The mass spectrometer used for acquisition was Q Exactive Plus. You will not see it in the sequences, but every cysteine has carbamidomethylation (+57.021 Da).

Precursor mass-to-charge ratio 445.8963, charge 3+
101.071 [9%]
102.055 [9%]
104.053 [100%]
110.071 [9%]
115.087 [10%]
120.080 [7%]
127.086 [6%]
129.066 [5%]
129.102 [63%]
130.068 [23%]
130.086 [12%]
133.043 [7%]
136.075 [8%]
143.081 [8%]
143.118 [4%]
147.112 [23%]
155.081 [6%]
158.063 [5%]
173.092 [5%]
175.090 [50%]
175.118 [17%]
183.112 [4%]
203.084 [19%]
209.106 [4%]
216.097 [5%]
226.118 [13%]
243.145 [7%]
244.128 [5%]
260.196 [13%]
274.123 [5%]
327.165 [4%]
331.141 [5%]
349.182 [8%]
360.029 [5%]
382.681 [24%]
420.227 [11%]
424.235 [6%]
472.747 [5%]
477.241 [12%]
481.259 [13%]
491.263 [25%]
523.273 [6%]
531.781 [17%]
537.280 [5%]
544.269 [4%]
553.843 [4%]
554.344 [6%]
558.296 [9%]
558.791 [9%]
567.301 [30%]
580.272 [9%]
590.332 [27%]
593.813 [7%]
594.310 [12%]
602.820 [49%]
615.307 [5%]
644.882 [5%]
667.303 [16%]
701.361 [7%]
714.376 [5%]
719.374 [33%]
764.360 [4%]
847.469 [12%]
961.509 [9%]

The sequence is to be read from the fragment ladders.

The neutral mass calculated from the precursor m/z 445.8963 and charge 3+ is 1334.667 Da.

y-ion series, C-terminus onward, starting at 19.018 (water plus a proton):
y1 147.112: +128.094 = K
y2 260.196: +113.084 = L/I
y3 420.227: +160.031 = C(+57.02)
y4 491.263: +71.036 = A
y5 590.332: +99.069 = V
y6 719.374: +129.042 = E
y7 847.469: +128.095 = K
y8 961.509: +114.040 = N
From the last y ion up to MH+: 374.17 = a stretch of undetermined residues

b-ion ladder, read starting at the N-terminus, from a single proton (1.007):
b2 203.084: +202.077 = maybe A + M, or D + S, or T + T; order not shown
b3 274.123: +71.039 = A

The complement of y 961.509 lies 101.05 from b 274.123: T

That gives <202.077>ATNKEVACLK; these steps do not settle the rest. I and L are not distinguished.

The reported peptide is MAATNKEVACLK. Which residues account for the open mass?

MA weighs 202.078, for the gap of 202.077.
Whole peptide: calculated 1334.669 Da, measured 1334.667.

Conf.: very strong, 99%
Interpreted peaks:
102.055: E immonium
104.053: M immonium
115.087: internal-AA-CO
129.102: y(1)-H2O
130.086: y(1)-NH3
133.043: C(cam) immonium
143.081: internal-AA
147.112: y(1)
155.081: internal-AT-H2O
173.092: internal-AT
175.090: a(2)
203.084: b(2)
216.097: internal-TN
226.118: internal-AAT-H2O
243.145: internal-NK
244.128: internal-AAT
260.196: y(2)
274.123: b(3)
331.141: internal-VAC
420.227: y(3)
424.235: y(7)^2
472.747: y(8)-NH3^2
481.259: y(8)^2
491.263: y(4)
523.273: y(9)-NH3^2
531.781: y(9)^2
558.296: y(10)-H2O^2
558.791: y(10)-NH3^2
567.301: y(10)^2
590.332: y(5)
593.813: y(11)-H2O^2
594.310: y(11)-NH3^2
602.820: y(11)^2
701.361: y(6)-H2O
719.374: y(6)
847.469: y(7)
961.509: y(8)